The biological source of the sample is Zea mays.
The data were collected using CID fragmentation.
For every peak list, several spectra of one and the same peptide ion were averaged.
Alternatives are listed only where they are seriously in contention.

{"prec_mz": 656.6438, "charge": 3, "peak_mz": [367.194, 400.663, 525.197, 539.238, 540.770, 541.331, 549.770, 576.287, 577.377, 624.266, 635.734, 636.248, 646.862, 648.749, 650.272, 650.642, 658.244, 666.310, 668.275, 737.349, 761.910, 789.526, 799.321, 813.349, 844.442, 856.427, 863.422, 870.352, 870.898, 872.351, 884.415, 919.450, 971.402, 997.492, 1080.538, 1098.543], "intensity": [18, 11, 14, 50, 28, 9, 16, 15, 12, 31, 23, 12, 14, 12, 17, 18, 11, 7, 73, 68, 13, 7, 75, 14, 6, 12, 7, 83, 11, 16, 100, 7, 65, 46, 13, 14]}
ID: ADNSHVLFITAMEGDYGK, very high
Modified residues: none
Calculated monoisotopic mass: 1966.9095 Da
Fragment assignments: 367.194 -> y3; 525.197 -> b5; 539.238 -> y5; 540.770 -> b10-18^2+; 549.770 -> b10^2+; 576.287 -> b11-18^2+; 624.266 -> b6; 650.272 -> y6-18; 650.642 -> precursor-18^3+; 668.275 -> y6; 737.349 -> b7; 799.321 -> y7; 856.427 -> a8; 870.352 -> y8; 884.415 -> b8; 971.402 -> y9; 997.492 -> b9; 1080.538 -> b10-18; 1098.543 -> b10